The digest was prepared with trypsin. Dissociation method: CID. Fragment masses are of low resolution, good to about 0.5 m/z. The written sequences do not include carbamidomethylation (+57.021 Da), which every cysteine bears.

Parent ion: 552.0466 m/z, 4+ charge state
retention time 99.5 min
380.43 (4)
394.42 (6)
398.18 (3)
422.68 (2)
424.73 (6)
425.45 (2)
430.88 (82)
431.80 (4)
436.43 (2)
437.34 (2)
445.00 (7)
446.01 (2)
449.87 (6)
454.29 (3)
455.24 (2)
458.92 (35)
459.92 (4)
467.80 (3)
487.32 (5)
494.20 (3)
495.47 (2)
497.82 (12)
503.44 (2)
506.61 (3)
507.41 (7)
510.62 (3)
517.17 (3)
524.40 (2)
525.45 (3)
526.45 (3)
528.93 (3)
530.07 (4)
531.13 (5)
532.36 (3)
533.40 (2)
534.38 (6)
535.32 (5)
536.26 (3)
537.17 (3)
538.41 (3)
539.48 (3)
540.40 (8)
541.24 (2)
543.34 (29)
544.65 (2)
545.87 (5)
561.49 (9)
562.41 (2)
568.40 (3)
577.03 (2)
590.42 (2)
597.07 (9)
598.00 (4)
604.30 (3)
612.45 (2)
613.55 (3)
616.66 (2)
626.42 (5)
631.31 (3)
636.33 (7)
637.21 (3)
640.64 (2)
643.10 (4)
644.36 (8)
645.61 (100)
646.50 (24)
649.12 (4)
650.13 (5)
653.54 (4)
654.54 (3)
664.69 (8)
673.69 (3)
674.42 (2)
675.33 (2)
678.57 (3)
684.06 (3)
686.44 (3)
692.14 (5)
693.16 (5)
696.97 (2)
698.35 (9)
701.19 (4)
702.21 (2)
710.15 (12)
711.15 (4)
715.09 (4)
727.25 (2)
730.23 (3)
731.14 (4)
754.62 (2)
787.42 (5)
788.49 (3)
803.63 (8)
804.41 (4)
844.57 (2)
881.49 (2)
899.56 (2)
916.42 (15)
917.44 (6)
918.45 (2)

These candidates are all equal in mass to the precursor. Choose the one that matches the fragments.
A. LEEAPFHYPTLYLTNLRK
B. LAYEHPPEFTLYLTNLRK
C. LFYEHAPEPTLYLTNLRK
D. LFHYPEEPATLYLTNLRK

D, peptide LFHYPEEPATLYLTNLRK. The b and y ion matches total 16 for A, 13 for B, 13 for C and 19 for D.

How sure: confident, 99%
Fragment ions:
ion	m/z
y11^3	430.88
b7^2	458.92
y9^2	561.49
y10^2	597.07
y11^2	645.61
y17^3	698.35
y12^2	710.15
b6	787.42
b6 iso1	788.49
b7	916.42
b7 iso1	917.44